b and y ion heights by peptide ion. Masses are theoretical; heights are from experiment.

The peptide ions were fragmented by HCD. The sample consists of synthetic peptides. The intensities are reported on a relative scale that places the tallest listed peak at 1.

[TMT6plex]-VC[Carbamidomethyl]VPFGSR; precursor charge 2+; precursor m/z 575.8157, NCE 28
[
175.119/0.430 = y1
329.239/0.550 = b1
466.241/0.030 = y4
489.269/0.320 = b2
563.294/0.430 = y5
588.338/1.000 = b3
662.362/0.150 = y6
822.393/0.550 = y7
832.459/0.290 = b5
889.480/0.140 = b6
976.512/0.170 = b7
]

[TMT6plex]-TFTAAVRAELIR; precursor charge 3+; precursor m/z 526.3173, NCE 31
[
175.119/1.000 = y1
288.203/0.050 = y2
331.218/0.080 = b1
401.287/0.220 = y3
428.772/0.030 = y7 2+
464.290/0.030 = y8 2+
478.286/0.070 = b2
488.793/0.210 = b7 2+
524.311/0.030 = b8 2+
530.330/0.070 = y4
550.333/0.050 = y10 2+
579.334/0.120 = b3
588.832/0.560 = b9 2+
601.367/0.320 = y5
623.867/0.150 = y11 2+
645.374/0.790 = b10 2+
650.371/0.260 = b4
701.916/0.800 = b11 2+
721.408/0.310 = b5
820.477/0.060 = b6
1246.727/0.010 = y11
1289.741/0.020 = b10
]

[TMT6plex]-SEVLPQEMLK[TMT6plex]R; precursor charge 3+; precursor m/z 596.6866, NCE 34
[
175.119/0.390 = y1
266.692/0.010 = y2 2+
317.202/0.110 = b1
323.234/0.030 = y3 2+
388.754/0.720 = y4 2+
446.245/0.320 = b2
453.276/0.050 = y5 2+
545.313/0.600 = b3
565.831/0.570 = y7 2+
622.373/0.200 = y8 2+
645.461/0.240 = y3
658.397/1.000 = b4
671.908/0.230 = y9 2+
736.429/0.150 = y10 2+
776.501/0.040 = y4
807.470/0.350 = b10 2+
883.509/0.040 = b6
905.544/0.030 = y5
1012.551/0.130 = b7
1130.655/0.170 = y7
1256.676/0.020 = b9
]

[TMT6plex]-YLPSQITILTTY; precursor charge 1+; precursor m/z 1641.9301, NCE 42
[
393.234/1.000 = b1
506.318/0.590 = b2
603.370/0.030 = b3
690.402/0.120 = b4
818.461/0.200 = b5
931.545/0.070 = b6
1032.593/0.050 = b7
]

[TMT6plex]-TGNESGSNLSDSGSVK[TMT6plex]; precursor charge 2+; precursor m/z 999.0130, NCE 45
[
331.218/0.480 = b1
376.276/1.000 = y1
388.239/0.350 = b2
475.344/0.220 = y2
502.282/0.620 = b3
562.376/0.160 = y3
619.398/0.150 = y4
631.325/0.510 = b4
706.430/0.320 = y5
718.357/0.240 = b5
748.375/0.020 = y13 2+
775.378/0.180 = b6
821.457/0.060 = y6
862.410/0.160 = b7
908.489/0.090 = y7
976.453/0.330 = b8
1021.573/0.020 = y8
1089.537/0.040 = b9
1176.569/0.010 = b10
1291.596/0.050 = b11
]

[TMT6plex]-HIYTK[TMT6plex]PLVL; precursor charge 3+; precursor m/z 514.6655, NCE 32
[
132.102/0.059 = y1
231.170/0.088 = y2
322.192/0.029 = b3 2+
367.229/0.177 = b1
372.716/0.029 = b4 2+
441.307/0.088 = y4
480.313/0.147 = b2
551.345/1.000 = b5 2+
643.377/0.029 = b3
656.413/0.323 = b7 2+
705.947/0.088 = b8 2+
]

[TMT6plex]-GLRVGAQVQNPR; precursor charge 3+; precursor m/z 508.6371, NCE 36
[
175.119/0.250 = y1
257.640/0.010 = y4 2+
272.172/0.370 = y2
278.692/0.260 = b3 2+
287.192/0.050 = b1
307.174/0.020 = y5 2+
328.226/0.010 = b4 2+
356.737/0.030 = b5 2+
371.204/0.020 = y6 2+
386.215/0.180 = y3
392.256/0.080 = b6 2+
400.276/0.150 = b2
456.285/0.500 = b7 2+
505.819/0.330 = b8 2+
514.273/0.420 = y4
562.818/0.030 = y10 2+
569.848/0.840 = b9 2+
613.342/0.550 = y5
619.360/0.060 = y11 2+
626.870/1.000 = b10 2+
675.396/0.210 = b11 2+
741.400/0.300 = y6
783.504/0.030 = b6
812.437/0.130 = y7
869.459/0.330 = y8
911.562/0.060 = b7
968.527/0.220 = y9
1010.631/0.050 = b8
1138.689/0.040 = b9
1252.732/0.030 = b10
]

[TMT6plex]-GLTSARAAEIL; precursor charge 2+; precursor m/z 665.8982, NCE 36
[
400.276/1.000 = b2
408.250/0.200 = b6 2+
501.323/0.500 = b3
543.809/0.600 = b9 2+
600.351/0.200 = b10 2+
]

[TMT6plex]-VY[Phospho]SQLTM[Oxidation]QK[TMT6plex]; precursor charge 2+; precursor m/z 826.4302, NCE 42
[
329.239/1.000 = b1
376.276/0.770 = y1
504.334/0.460 = y2
572.268/0.400 = b2
651.370/0.060 = y3
659.300/0.270 = b3
752.417/0.090 = y4
787.359/0.980 = b4
900.443/0.320 = b5
1001.491/0.060 = b6
]

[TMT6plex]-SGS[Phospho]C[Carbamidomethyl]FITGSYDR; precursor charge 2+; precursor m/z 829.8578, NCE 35
[
175.119/1.000 = y1
290.146/0.040 = y2
317.202/0.270 = b1
374.224/0.150 = b2
453.209/0.050 = y3
540.241/0.050 = y4
541.222/0.030 = b3
597.263/0.160 = y5
698.310/0.170 = y6
811.394/0.130 = y7
848.321/0.050 = b5
958.463/0.070 = y8
961.405/0.050 = b6
1118.494/0.140 = y9
1119.474/0.050 = b8
]

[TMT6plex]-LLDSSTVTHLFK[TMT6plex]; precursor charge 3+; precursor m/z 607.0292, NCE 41
[
343.254/0.150 = b1
376.276/0.390 = y1
387.247/0.100 = y4 2+
437.771/0.020 = y5 2+
456.338/0.130 = b2
523.344/1.000 = y2
571.365/0.370 = b3
592.330/0.030 = b9 2+
636.428/0.660 = y3
658.397/0.180 = b4
745.429/0.260 = b5
773.487/0.160 = y4
846.477/0.410 = b6
874.535/0.110 = y5
945.545/0.160 = b7
973.603/0.020 = y6
1046.593/0.170 = b8
]

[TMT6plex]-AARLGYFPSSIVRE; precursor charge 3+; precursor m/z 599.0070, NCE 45
[
148.060/0.070 = y1
202.119/0.028 = y3 2+
264.676/0.380 = b3 2+
301.207/0.338 = b1
304.162/0.197 = y2
349.729/0.127 = b5 2+
372.244/0.324 = b2
394.219/0.099 = y7 2+
403.230/0.169 = y3
431.261/0.282 = b6 2+
504.795/0.549 = b7 2+
516.314/0.113 = y4
528.346/0.028 = b3
553.321/0.155 = b8 2+
596.837/0.479 = b9 2+
603.346/0.282 = y5
640.353/0.817 = b10 2+
690.378/0.591 = y6
696.896/0.099 = b11 2+
698.451/0.042 = b5
746.430/0.099 = b12 2+
747.907/0.042 = y13 2+
787.431/1.000 = y7
861.514/0.056 = b6
934.499/0.169 = y8
1008.583/0.056 = b7
1097.563/0.070 = y9
1154.584/0.127 = y10
1192.668/0.014 = b9
1267.668/0.056 = y11
1279.700/0.042 = b10
]

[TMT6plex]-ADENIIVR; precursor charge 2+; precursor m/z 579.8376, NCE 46
[
175.119/0.560 = y1
274.187/0.080 = y2
301.207/0.090 = b1
387.271/0.060 = y3
416.234/0.320 = b2
500.355/0.040 = y4
545.277/0.380 = b3
614.398/0.090 = y5
659.320/1.000 = b4
743.441/0.180 = y6
772.404/0.180 = b5
858.468/0.030 = y7
885.488/0.020 = b6
]

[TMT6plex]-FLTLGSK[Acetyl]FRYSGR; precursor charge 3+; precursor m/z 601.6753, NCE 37
[
175.119/0.430 = y1
232.140/0.120 = y2
319.172/0.220 = y3
377.239/0.520 = b1
482.236/0.530 = y4
490.323/0.430 = b2
550.286/0.090 = y9 2+
591.370/1.000 = b3
606.828/0.190 = y10 2+
657.352/0.550 = y11 2+
661.395/0.260 = b9 2+
704.454/0.270 = b4
713.894/0.620 = y12 2+
761.476/0.380 = b5
786.443/0.120 = b11 2+
814.954/0.510 = b12 2+
848.508/0.300 = b6
]